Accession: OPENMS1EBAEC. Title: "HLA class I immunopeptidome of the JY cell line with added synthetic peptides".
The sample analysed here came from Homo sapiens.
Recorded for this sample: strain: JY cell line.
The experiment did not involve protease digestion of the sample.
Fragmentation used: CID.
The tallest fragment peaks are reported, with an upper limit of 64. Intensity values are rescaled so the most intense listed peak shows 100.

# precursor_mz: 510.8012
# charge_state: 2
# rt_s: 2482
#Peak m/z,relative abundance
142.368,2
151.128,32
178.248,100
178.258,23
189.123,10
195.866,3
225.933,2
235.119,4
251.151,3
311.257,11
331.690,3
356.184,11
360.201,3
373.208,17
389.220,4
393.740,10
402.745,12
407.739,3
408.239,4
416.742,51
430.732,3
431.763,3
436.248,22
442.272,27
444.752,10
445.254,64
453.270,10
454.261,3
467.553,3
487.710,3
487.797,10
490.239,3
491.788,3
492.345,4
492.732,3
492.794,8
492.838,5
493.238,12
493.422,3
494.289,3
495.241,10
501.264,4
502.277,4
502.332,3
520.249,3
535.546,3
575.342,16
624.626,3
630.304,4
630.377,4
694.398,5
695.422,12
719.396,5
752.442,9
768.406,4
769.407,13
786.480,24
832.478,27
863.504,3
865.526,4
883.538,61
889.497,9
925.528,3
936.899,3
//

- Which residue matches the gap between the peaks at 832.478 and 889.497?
  The two peaks differ by 57.019; this matches glycine (G), residue mass 57.021.

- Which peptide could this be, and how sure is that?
  HPRIASGLGL (prob. 99%)

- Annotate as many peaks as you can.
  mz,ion
189.123,y2
630.377,y7
786.480,y8
883.538,y9
442.272,y9++
235.119,b2
575.342,b5
331.690,b6++
719.396,b7
360.201,b7++
832.478,b8
416.742,b8++
889.497,b9
445.254,b9++
865.526,y9-H2O
373.208,b3-H2O
407.739,b8-H2O++
436.248,b9-H2O++